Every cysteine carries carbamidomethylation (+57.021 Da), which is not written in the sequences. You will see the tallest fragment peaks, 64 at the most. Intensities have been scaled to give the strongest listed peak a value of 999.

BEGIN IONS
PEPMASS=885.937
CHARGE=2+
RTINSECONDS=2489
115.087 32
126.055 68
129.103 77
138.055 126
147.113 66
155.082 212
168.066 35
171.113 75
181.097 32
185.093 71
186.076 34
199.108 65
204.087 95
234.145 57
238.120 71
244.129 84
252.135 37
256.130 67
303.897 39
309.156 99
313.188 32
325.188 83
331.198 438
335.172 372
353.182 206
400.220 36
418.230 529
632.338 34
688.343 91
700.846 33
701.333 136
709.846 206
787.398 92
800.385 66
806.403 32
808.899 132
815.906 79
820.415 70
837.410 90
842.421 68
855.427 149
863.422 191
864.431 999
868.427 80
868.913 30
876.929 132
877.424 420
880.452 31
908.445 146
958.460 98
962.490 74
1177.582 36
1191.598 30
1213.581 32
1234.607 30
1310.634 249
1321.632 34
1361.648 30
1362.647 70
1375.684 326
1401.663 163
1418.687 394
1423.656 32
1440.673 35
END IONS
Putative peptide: PGPTPSGTNVGSSGR[Deamidated]SPSK 99%
Elemental formula: C72H119N23O29 | Matched intensity: 63% | Backbone bonds with an ion: 15 of 18 | Precursor neutral mass: 1769.859 Da
Marked peaks:
- 147.113: y1
- 234.145: y2
- 331.198: y3
- 418.230: y4
- 632.338: y6
- 806.403: y8
- 863.422: y9
- 962.490: y10
- 1177.582: y12
- 1234.607: y13
- 1321.632: y14
- 1418.687: y15
- 709.846: y15(2+)
- 808.899: y17(2+)
- 837.410: y18(2+)
- 155.082: b2
- 252.135: b3
- 353.182: b4
- 908.445: b10
- 1440.673: b16
- 129.103: y1-18
- 313.188: y3-18
- 400.220: y4-18
- 1401.663: y15-17
- 700.846: y15-18(2+)
- 701.333: y15-17(2+)
- 800.385: y17-17(2+)
- 335.172: b4-18
- 1423.656: b16-17
- 325.188: a4
- 880.452: a10
- 876.929: precursor-18(2+)
- 877.424: precursor-17(2+)
- 171.113: int PT-28
- 181.097: int PT-18
- 185.093: int PS
- 199.108: int PT
- 238.120: int GPT-18
- 244.129: int VGS
- 256.130: int GPT

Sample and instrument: Organism of origin: Homo sapiens. Conditions of this sample: material: stimulated saliva; extract: LysC and trypsin digest; method: nano-LC C18 reversed phase, Q Exactive HF, top12 DDA HCD. Peptides were generated by digestion with trypsin. Tandem mass spectra were obtained by HCD.